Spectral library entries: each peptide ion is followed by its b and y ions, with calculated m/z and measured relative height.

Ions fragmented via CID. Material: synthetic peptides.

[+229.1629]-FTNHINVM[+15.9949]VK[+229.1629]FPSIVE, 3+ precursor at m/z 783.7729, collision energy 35
365.198 24 b_4^2
421.740 20 b_5^2
478.286 26 b_2
524.816 2 y_7^2
528.295 33 b_7^2
544.298 29 y_5
574.350 4 y_8^2
592.329 20 b_3
601.813 37 b_8^2
647.868 6 y_9^2
651.347 24 b_9^2
691.366 31 y_6
697.402 10 y_10^2
729.388 53 b_4
754.423 10 y_11^2
810.965 4 y_12^2
829.976 71 b_10^2
842.472 16 b_5
879.495 4 y_13^2
903.510 100 b_11^2
952.037 2 b_12^2
956.515 6 b_6
987.040 4 y_15^2
995.553 8 b_13^2
1048.624 20 y_7
1052.095 16 b_14^2
1055.583 4 b_7
1101.629 4 b_15^2
1147.692 12 y_8
1294.728 6 y_9
1393.796 4 y_10
1507.839 6 y_11

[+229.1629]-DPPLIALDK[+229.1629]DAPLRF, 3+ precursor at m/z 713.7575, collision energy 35
345.197 21 b_1
442.250 2 b_2
532.324 4 y_4
538.327 31 y_7^2
539.303 3 b_3
595.840 3 y_8^2
603.361 53 y_5
652.387 7 b_4
687.901 4 y_10^2
744.443 2 y_11^2
765.471 3 b_5
768.956 100 b_10^2
800.985 2 y_12^2
804.474 12 b_11^2
836.508 3 b_6
849.511 3 y_13^2
898.038 77 y_14^2
909.542 2 b_13^2
1064.619 12 b_8
1075.646 3 y_7
1190.673 1 y_8

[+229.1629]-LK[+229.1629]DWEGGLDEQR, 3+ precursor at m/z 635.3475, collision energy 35
303.178 15 y_2
343.254 2 b_1
350.760 2 b_2^2
359.180 4 y_6^2
408.273 100 b_3^2
432.220 19 y_3
501.313 7 b_4^2
547.247 1 y_4
565.834 26 b_5^2
594.345 7 b_6^2
602.765 3 y_10^2
622.856 8 b_7^2
660.331 3 y_5
679.398 9 b_8^2
717.353 2 y_6
736.911 82 b_9^2
774.374 13 y_7
781.394 4 y_11^2
801.432 47 b_10^2
815.539 4 b_3
865.462 11 b_11^2
903.417 3 y_8
1089.496 26 y_9
1204.523 1 y_10

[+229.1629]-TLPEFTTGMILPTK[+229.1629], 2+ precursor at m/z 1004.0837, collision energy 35
331.218 11 b_1
376.276 19 y_1
444.302 32 b_2
477.323 4 y_2
574.376 100 y_3
669.389 3 y_10^2
670.397 20 b_4
687.460 44 y_4
782.436 2 y_12^2
800.544 16 y_5
817.466 16 b_5
838.978 3 y_13^2
918.513 13 b_6
931.585 7 y_6
988.606 11 y_7
1019.561 7 b_7
1076.583 12 b_8
1089.654 15 y_8
1190.702 16 y_9
1207.623 27 b_9
1320.707 44 b_10
1337.770 13 y_10
1433.791 59 b_11
1466.813 3 y_11
1563.865 58 y_12
1631.892 4 b_13
1676.949 5 y_13

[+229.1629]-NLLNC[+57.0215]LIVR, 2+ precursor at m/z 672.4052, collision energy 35
274.187 8 y_2
344.213 76 b_1
387.271 14 y_3
457.297 74 b_2
500.355 13 y_4
570.381 69 b_3
660.386 19 y_5
684.424 28 b_4
774.429 67 y_6
844.455 55 b_5
887.513 100 y_7
957.539 86 b_6
1000.597 72 y_8
1070.623 89 b_7
1169.691 69 b_8

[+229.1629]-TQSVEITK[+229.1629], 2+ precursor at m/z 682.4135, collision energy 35
331.218 34 b_1
376.276 71 y_1
459.276 33 b_2
477.323 76 y_2
517.308 3 y_7^2
546.308 41 b_3
590.407 80 y_3
645.377 52 b_4
719.450 85 y_4
774.419 100 b_5
818.518 37 y_5
887.504 51 b_6
905.551 62 y_6
988.551 51 b_7
1033.609 33 y_7

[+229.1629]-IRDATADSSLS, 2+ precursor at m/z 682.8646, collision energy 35
343.254 1 b_1
393.198 1 y_4
429.256 2 b_6^2
486.769 100 b_7^2
530.285 7 b_8^2
573.801 49 b_9^2
614.382 17 b_3
630.343 53 b_10^2
751.347 3 y_8
786.467 1 b_5
857.504 2 b_6
972.531 4 b_7
1059.563 2 b_8
1146.595 7 b_9

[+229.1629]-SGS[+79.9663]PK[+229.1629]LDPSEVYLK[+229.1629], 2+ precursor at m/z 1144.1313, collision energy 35
374.224 1 b_2
376.276 12 y_1
489.360 9 y_2
652.423 5 y_3
751.492 6 y_4
874.024 26 y_11^2
880.534 1 y_5
899.955 2 b_12^2
956.497 34 b_13^2
957.523 2 y_12^2
967.566 1 y_6
986.034 1 y_13^2
995.533 4 b_5
1064.619 100 y_7
1108.617 8 b_6
1179.646 10 y_8
1223.644 41 b_7
1292.730 5 y_9
1536.771 1 b_10
1635.839 1 b_11
1747.041 22 y_11
1798.903 1 b_12
1911.987 2 b_13

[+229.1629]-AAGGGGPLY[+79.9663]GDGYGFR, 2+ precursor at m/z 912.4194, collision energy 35
301.207 4 b_1
372.244 6 b_2
379.209 3 y_3
429.266 5 b_3
486.287 5 b_4
542.272 4 y_4
543.309 7 b_5
564.232 3 y_9^2
599.294 100 y_5
600.330 32 b_6
697.383 3 b_7
698.290 1 y_13^2
714.321 6 y_6
771.342 8 y_7
810.467 8 b_8
1014.372 4 y_8
1053.497 11 b_9
1110.518 6 b_10
1127.456 4 y_9
1224.509 11 y_10
1225.545 82 b_11
1281.530 5 y_11
1282.567 5 b_12
1338.551 5 y_12
1395.573 4 y_13
1445.630 3 b_13
1452.594 7 y_14
1502.651 2 b_14
1523.631 5 y_15
1649.720 3 b_15

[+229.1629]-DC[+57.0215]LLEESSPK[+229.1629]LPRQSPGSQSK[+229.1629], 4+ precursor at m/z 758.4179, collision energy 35
345.197 16 b_1
376.276 11 y_1
416.740 8 y_6^2
463.308 14 y_2
505.228 11 b_2
591.366 8 y_3
602.336 5 y_9^2
618.312 22 b_3
623.375 51 y_13^3
650.862 27 y_10^2
652.386 30 y_14^3
662.036 16 b_13^3
678.398 11 y_4
681.397 100 y_15^3
704.722 11 b_14^3
707.404 16 y_11^2
724.411 43 y_16^3
731.396 43 b_4
733.733 19 b_15^3
735.420 19 y_5
766.084 3 b_16^3
767.425 5 y_17^3
785.091 3 b_17^3
805.120 16 y_18^3
809.432 16 b_10^2
814.102 8 b_18^3
832.473 24 y_6
842.815 11 y_19^3
856.788 16 b_19^3
860.439 38 b_5
865.974 14 b_11^2
886.033 11 y_12^2
896.158 19 y_20^3
914.500 3 b_12^2
919.505 11 y_7
934.560 89 y_13^2
978.076 8 y_14^2
989.481 30 b_6
992.551 5 b_13^2
1021.592 19 y_15^2
1047.563 8 y_8
1056.580 5 b_14^2
1076.513 8 b_7
1086.113 5 y_16^2
1100.096 3 b_15^2
1150.634 5 y_17^2
1163.545 5 b_8
1207.176 5 y_18^2